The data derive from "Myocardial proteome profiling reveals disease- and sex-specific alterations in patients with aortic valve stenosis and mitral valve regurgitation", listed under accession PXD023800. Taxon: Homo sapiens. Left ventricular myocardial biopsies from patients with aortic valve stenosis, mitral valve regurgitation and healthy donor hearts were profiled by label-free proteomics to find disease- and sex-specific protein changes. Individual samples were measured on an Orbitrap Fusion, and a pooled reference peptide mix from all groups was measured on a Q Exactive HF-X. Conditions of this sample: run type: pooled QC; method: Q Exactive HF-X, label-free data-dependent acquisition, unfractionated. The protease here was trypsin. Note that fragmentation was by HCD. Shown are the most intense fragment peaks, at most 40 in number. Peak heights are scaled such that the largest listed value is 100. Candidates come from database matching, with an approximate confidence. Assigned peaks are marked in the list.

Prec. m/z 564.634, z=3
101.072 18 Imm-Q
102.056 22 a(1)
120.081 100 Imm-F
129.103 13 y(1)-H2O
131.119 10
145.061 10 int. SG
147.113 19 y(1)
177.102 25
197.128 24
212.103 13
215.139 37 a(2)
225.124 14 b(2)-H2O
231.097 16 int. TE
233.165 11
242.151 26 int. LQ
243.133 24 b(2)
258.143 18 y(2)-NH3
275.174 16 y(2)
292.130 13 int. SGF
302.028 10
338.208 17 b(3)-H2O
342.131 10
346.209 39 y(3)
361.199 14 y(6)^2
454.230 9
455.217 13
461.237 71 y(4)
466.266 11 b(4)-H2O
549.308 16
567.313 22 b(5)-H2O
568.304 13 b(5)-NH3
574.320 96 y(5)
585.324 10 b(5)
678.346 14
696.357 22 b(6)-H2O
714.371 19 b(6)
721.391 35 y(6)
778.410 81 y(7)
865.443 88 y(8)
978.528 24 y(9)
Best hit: ELLQTELSGFLDAQK (almost certain)
Formula: C75H122N18O26
Calculated monoisotopic mass: 1690.8778 Da
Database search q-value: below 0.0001
Protein match: Protein S100-A1 (S100A1, P23297)
Residues: 36-50
Organism: Homo sapiens
Neutral mass: 1690.880 Da
Stretches of unproven order: E1-L2, L3-T5